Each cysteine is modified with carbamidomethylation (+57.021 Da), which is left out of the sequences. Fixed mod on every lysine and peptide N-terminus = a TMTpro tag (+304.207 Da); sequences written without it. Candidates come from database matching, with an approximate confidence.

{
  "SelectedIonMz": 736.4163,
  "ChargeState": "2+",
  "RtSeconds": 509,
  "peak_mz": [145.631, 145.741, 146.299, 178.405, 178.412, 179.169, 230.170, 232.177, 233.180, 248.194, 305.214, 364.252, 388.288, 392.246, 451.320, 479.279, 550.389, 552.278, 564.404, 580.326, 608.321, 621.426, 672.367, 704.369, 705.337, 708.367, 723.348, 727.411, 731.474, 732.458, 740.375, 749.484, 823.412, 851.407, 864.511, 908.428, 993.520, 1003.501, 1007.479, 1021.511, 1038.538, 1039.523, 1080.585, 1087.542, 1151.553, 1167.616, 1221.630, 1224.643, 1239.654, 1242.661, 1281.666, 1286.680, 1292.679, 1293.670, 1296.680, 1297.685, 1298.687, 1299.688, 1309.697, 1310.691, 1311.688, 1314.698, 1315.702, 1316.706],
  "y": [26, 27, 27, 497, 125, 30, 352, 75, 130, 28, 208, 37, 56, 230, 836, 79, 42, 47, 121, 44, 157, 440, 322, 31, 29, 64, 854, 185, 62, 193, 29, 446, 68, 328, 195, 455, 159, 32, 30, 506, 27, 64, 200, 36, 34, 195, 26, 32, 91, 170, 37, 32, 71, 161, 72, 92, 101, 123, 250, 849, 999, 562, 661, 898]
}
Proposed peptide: SSEDQGIK
Match probability: 99%
Modified residues: only the fixed ones
Monoisotopic mass: 1470.8175 Da
Intensity explained: 44%
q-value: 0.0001
From protein: Death-inducer obliterator 1 (DIDO1, Q9BTC0)
Residues whose order the peaks leave open: none
Fragment annotation: {"305.214": "intact tag", "364.252": "a1", "392.246": "b1", "451.320": "y1", "479.279": "b2", "564.404": "y2", "580.326": "a3", "608.321": "b3", "621.426": "y3", "705.337": "b4-H2O", "723.348": "b4", "727.411": "parent-H2O^2", "731.474": "y4-H2O", "732.458": "y4-NH3", "749.484": "y4", "823.412": "a5", "851.407": "b5", "864.511": "y5", "908.428": "b6", "993.520": "a7", "1003.501": "b7-H2O", "1021.511": "b7", "1080.585": "y7"}

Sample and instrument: Organism(s): Homo sapiens. The digesting enzyme was trypsin. Fragment spectra were generated by HCD and measured on Orbitrap Fusion Lumos.